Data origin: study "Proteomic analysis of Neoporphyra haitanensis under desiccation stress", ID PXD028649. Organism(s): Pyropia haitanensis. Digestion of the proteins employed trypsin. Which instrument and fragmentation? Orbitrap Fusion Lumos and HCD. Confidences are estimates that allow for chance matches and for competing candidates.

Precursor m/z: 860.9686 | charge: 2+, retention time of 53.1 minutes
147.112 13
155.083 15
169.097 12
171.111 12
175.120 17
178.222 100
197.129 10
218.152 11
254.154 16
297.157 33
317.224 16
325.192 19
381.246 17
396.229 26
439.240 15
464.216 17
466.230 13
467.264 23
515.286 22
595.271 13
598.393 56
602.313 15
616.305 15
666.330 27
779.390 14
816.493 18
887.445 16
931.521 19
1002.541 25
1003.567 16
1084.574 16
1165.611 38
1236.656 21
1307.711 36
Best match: AAATVAAYADAFPALVAK, confident, 99%
PTMs: none | Molecular formula: C80H125N19O23
Explained peaks: 147.112 = y1; 169.097 = int. PA; 171.111 = int. VA; 218.152 = y2; 297.157 = b4-H2O; 317.224 = y3; 381.246 = int. PALV; 396.229 = b5-H2O; 467.264 = b6-H2O; 598.393 = y6; 816.493 = y8; 931.521 = y9; 1165.611 = y11; 1236.656 = y12; 1307.711 = y13